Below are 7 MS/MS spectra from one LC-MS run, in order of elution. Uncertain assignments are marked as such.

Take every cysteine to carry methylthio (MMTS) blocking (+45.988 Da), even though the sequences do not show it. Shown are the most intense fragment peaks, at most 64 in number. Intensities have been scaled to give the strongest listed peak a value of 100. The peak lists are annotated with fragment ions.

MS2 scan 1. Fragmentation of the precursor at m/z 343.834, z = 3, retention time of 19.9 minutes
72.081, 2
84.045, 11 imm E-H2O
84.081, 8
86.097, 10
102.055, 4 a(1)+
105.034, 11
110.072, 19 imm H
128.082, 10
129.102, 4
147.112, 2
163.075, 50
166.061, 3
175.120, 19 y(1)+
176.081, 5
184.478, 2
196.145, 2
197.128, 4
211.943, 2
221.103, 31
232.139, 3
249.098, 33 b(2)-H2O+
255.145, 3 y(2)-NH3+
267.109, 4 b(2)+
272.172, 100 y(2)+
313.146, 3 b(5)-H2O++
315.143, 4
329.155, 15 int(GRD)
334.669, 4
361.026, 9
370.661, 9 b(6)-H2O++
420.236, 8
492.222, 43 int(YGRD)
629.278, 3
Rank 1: EHYGRDPR (prob. 90%)

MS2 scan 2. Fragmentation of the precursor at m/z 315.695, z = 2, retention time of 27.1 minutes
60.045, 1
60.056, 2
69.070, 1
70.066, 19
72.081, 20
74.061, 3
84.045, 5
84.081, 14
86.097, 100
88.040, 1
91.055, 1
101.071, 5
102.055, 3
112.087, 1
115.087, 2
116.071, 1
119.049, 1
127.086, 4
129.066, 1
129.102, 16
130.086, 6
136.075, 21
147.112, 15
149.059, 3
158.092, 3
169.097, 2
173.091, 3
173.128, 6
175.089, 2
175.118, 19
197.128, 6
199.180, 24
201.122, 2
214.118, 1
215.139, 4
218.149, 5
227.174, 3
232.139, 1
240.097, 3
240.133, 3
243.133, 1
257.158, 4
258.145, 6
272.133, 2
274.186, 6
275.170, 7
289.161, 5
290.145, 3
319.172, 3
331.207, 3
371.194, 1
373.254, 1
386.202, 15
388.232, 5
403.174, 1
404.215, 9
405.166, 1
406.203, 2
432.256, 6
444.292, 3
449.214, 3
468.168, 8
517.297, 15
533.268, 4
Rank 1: no peptide assigned

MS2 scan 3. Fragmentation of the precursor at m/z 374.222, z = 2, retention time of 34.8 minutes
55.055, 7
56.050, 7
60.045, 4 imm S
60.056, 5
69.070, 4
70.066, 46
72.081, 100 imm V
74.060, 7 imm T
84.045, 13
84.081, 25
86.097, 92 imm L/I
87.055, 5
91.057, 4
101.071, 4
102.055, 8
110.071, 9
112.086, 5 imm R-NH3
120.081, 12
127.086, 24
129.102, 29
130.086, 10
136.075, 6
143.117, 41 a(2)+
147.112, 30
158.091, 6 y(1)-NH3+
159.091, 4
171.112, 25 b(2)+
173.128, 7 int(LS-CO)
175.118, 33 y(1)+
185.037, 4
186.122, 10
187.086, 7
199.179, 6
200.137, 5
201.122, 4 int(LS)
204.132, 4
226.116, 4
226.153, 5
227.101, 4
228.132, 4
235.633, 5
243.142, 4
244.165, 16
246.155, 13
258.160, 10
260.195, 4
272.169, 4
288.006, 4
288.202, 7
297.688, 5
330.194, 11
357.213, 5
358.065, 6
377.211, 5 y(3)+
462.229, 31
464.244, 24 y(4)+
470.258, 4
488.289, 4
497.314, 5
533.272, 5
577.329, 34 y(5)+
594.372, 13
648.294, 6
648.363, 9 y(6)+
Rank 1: VALSTTR (prob. 99%)

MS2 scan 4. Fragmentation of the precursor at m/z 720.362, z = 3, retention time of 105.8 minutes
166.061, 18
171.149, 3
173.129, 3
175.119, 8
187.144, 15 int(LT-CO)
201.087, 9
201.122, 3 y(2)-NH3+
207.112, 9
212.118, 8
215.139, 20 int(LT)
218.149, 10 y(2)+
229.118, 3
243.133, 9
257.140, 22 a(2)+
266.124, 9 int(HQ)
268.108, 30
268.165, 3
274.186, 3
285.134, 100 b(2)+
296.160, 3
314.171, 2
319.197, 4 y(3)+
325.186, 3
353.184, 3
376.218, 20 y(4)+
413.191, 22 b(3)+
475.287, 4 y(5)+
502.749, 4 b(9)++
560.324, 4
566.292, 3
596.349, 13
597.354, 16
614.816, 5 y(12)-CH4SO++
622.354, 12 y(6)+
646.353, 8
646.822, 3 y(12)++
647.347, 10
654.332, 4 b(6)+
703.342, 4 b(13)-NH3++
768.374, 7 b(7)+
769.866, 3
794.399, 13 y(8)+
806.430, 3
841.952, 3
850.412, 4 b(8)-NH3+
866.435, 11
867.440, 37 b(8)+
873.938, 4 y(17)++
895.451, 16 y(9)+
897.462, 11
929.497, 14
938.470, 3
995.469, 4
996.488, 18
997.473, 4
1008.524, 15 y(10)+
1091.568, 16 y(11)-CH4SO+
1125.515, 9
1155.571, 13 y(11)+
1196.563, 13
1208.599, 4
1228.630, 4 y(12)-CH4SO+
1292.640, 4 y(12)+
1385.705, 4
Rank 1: FHQAGINVHM(ox)LTGDFVGTAK (prob. 99%)

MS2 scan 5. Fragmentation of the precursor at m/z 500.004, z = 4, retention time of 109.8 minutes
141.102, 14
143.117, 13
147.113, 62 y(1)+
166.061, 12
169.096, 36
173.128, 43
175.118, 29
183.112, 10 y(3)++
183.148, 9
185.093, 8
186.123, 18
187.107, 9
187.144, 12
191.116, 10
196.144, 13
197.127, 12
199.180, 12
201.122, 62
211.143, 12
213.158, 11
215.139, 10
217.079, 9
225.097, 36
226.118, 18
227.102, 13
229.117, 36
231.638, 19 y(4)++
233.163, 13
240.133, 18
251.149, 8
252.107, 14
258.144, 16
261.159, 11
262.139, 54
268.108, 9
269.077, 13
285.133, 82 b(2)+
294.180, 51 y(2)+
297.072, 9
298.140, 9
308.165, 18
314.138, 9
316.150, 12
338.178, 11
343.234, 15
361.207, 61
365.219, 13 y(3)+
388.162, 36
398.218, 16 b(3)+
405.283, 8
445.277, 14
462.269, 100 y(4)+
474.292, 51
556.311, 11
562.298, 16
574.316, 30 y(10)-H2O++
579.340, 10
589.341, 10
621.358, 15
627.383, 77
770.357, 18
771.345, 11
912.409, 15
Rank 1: FHLESAM(ox)IHNPEIPAFK (prob. 90%)
Likely also present: ISHYPQCFIVDK/3 at m/z 499.24, with b(2)+ 201.12, y(2)+ 262.14, b(3)+ 338.18, y(3)+ 361.21, y(4)+ 474.29, y(5)+ 621.36, y(6)+ 770.36

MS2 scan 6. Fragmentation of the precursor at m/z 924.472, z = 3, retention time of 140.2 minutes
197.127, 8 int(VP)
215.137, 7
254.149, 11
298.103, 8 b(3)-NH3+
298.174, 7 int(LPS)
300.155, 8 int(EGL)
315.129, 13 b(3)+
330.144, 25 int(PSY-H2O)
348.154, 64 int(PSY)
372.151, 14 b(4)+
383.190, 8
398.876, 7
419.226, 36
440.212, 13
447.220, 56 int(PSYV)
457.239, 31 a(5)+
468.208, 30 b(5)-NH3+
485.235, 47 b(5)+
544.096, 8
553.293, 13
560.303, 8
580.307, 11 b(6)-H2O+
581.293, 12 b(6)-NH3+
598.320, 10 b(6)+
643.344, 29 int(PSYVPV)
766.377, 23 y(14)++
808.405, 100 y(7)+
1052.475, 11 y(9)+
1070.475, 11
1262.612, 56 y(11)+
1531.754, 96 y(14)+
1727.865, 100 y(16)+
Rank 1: NAEGLLPSYVPVPATPLEDPENHGVR (prob. 90%)

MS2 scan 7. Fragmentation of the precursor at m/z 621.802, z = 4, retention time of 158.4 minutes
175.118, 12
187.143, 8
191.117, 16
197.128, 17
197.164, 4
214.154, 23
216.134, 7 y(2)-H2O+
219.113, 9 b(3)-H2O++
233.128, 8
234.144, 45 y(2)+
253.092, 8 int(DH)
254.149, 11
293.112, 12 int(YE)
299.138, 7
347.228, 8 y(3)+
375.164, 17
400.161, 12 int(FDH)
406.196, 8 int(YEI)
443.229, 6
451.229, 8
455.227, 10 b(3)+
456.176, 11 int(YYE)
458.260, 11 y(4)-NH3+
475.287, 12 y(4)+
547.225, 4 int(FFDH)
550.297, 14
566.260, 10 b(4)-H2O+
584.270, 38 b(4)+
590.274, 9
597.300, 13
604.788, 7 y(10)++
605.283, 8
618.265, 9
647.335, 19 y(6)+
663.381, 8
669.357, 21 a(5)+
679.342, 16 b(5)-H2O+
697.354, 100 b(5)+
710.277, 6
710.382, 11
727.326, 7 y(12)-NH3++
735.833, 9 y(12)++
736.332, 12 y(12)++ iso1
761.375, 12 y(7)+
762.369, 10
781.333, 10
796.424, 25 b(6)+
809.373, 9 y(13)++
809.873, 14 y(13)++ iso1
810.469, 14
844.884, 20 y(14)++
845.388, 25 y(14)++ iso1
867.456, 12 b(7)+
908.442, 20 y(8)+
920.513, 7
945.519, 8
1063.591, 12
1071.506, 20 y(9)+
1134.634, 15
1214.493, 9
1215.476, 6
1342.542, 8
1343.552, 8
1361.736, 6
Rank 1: KYYEIVAFFDHYFNGDQISK (prob. 99%)

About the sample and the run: The sample derives from Saccharomyces cerevisiae. Conditions of this sample: material: whole cell lysate, affinity pulldown eluate; medium: YPD; time: mid-exponential phase. Proteins were cut into peptides with trypsin. Tandem mass spectra were obtained on Q Exactive.